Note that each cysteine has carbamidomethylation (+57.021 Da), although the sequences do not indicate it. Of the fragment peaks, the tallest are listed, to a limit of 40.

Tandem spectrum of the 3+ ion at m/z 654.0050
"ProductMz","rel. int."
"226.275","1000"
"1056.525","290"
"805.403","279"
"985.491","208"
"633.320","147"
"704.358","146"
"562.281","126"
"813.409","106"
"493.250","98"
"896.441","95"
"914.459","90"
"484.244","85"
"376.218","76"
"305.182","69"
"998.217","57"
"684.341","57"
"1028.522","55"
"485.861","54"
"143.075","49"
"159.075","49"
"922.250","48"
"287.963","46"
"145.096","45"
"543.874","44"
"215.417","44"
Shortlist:
1. LDRLEADTAAVTAAADAASK	secure
Monoisotopic mass: 1958.9909 Da | Protein's organism: Chlamydomonas reinhardtii | Neutral mass: 1958.993 Da | Order taken from the database: L1-D7, A15-D16, A18-K20
Matched peaks: internal AS 159.08; y3 305.18; y4 376.22; b9-H2O^2+ 484.24; b9^2+ 493.25; y6 562.28; y7 633.32; y8 704.36; y9 805.40; b7 813.41; b8-H2O 896.44; b8 914.46; b9 985.49; b10 1056.53

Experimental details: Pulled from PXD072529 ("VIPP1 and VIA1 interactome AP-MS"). Organisms in this study: Synechocystis sp. PCC 6803 and Chlamydomonas reinhardtii. The sample: extract: co-immunoprecipitation eluate, in-gel trypsin digest. Cleaved with trypsin. Which fragmentation method? HCD.